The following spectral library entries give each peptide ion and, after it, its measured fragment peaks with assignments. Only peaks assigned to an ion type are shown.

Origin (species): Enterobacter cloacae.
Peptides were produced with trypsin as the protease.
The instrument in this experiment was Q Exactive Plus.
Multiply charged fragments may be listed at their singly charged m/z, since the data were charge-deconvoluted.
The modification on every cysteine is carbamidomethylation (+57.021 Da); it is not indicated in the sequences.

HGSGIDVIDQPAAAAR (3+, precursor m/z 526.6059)
110.072 [10] <imm(H)>
175.120 [20] <y1>
244.094 [6] <DQ internal>
388.232 [10] <y4>
452.227 [9] <b5>
459.269 [15] <y5>
549.240 [6] <b6-H2O>
556.322 [100] <y6>
567.254 [52] <b6>
638.328 [14] <a7>
648.311 [7] <b7-H2O>
666.322 [43] <b7>
684.380 [15] <y7>
779.408 [8] <b8>
782.381 [6] <y8-NH3>
799.407 [27] <y8>
894.434 [15] <b9>
How sure: secure, 99%